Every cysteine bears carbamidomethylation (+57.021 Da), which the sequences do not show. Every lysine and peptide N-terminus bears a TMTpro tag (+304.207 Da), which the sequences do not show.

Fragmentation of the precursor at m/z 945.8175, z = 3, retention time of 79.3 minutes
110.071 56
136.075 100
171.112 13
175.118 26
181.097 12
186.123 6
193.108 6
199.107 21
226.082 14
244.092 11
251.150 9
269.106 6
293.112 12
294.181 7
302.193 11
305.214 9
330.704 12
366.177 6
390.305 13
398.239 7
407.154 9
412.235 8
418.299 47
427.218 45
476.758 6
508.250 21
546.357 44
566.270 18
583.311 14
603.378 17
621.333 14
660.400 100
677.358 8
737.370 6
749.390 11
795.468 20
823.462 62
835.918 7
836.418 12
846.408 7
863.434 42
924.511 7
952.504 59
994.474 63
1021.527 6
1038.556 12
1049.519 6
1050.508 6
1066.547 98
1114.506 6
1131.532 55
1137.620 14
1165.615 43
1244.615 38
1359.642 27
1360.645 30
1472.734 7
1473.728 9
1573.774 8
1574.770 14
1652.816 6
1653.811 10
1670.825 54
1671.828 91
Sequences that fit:
- IQGGYENVPTIDIHMNQIGFER (0.99)
Modified residues: only the fixed ones | Formula: C119[13C]7H196N32[15N]2O38S | Calculated monoisotopic mass: 2834.4346 Da | Mass error: -1.4 ppm | Share of listed intensity explained: 94% | Backbone bonds with an ion: 19 of 21 | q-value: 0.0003 | Protein match: Procollagen-lysine,2-oxoglutarate 5-dioxygenase 1 (PLOD1, Q02809) | Protein positions: 589-610 | Protein's organism: Homo sapiens
What each peak is: H immonium (110.071); Y immonium (136.075); IG internal (171.112); y1 (175.118); PT-H2O internal (181.097); PT internal (199.107); EN-H2O internal (226.082); EN internal (244.092); IH internal (251.150); HM internal (269.106); YE internal (293.112); intact tag (305.214); DIH internal (366.177); a1 (390.305); YEN internal (407.154); b1 (418.299); PTID internal (427.218); y4 (508.250); b2 (546.357); y9^2+ (566.270); b3 (603.378); y5 (621.333); b4 (660.400); PTIDIH internal (677.358); y6 (749.390); a5 (795.468); b5 (823.462); y14^2+ (835.918); y14^2+ iso1 (836.418); y7-NH3 (846.408); y7 (863.434); a6 (924.511); b6 (952.504); y8 (994.474); a7 (1038.556); b7-NH3 (1049.519); b7 (1066.547); y9-NH3 (1114.506); y9 (1131.532); a8 (1137.620); b8 (1165.615); y10 (1244.615); y11 (1359.642); y11 iso1 (1360.645); y12 (1472.734); y12 iso1 (1473.728); y13 (1573.774); y13 iso1 (1574.770); y14-H2O (1652.816); y14-NH3 (1653.811); y14 (1670.825); y14 iso1 (1671.828)

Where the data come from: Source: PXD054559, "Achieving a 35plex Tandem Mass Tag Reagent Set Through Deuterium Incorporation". Organism: Homo sapiens. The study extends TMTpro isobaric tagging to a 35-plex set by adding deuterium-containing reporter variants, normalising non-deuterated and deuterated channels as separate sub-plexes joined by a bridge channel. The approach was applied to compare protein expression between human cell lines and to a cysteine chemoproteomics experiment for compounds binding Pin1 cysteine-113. Proteins were subjected to digestion with trypsin. Frag. method: HCD.